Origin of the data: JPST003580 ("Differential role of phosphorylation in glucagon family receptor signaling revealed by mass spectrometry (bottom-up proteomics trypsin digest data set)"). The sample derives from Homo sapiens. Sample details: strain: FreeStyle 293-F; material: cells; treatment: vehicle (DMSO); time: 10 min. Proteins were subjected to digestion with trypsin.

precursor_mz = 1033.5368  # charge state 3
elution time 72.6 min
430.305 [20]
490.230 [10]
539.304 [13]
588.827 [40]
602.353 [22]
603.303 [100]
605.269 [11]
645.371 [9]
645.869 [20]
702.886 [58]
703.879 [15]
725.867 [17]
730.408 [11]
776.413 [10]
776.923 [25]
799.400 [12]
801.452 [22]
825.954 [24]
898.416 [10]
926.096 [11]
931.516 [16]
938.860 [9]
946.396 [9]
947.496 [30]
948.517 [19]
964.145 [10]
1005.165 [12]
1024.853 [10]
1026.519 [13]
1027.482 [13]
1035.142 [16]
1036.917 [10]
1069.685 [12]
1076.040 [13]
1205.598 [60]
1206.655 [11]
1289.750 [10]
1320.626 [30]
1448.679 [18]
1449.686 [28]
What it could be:
  LWH(+57.02)QLTLQVLDFVQDPC(+57.02)FAQGDGLIK (long shot, 35%)
  (+57.02)-LWHQLTLQVLDFVQDPC(+57.02)FAQGDGLIK (long shot, 15%)
Precursor neutral mass: 3097.589 Da
Marked peaks under the best match: 430.305 (y4); 490.230 (internal DFVQ); 539.304 (b8^2); 588.827 (b9^2); 602.353 (y6); 603.303 (y11^2); 645.371 (b10^2); 702.886 (b11^2); 730.408 (y7); 776.413 (b12^2); 801.452 (y8); 825.954 (b13^2); 931.516 (b7-H2O); 947.496 (b15^2); 948.517 (y9); 1076.040 (b17^2); 1205.598 (y11); 1289.750 (b10); 1320.626 (y12); 1448.679 (y13); 1449.686 (y13 isotope)